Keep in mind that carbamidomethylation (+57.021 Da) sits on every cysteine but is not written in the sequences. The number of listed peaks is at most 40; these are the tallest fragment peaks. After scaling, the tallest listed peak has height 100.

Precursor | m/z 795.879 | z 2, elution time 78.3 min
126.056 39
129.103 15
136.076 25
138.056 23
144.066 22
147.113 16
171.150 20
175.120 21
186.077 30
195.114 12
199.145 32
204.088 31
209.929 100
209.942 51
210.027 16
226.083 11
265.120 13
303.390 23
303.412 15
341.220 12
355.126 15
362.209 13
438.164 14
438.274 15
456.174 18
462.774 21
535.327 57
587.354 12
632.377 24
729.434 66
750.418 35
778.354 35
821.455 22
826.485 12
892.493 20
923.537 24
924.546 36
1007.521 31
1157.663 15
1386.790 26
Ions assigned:
m/z 147.113: y1
m/z 587.354: y5
m/z 750.418: y6
m/z 821.455: y7
m/z 892.493: y8
m/z 1007.521: y9
m/z 226.083: b2
m/z 355.126: b3
m/z 456.174: b4
m/z 129.103: y1-H2O
m/z 438.164: b4-H2O
m/z 136.076: Imm-Y
First choice: [Gln->pyro-Glu]-QNETQDAAYQQALK - 99%
Monoisotopic mass: 1589.7322 Da | Intensity explained: 23% | Bond coverage: 9 of 13 | Protein: SD19268p (Dmel\CG8778, A1Z934) | Species: Drosophila melanogaster | Neutral mass: 1589.743 Da | Order not shown by the fragments: Q1-N2, Q10-L13

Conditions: Origin (species): Drosophila melanogaster. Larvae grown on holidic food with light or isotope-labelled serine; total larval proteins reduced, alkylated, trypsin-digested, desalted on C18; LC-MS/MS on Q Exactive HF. The protein sample was treated with trypsin for digestion. Peptides were fragmented with HCD.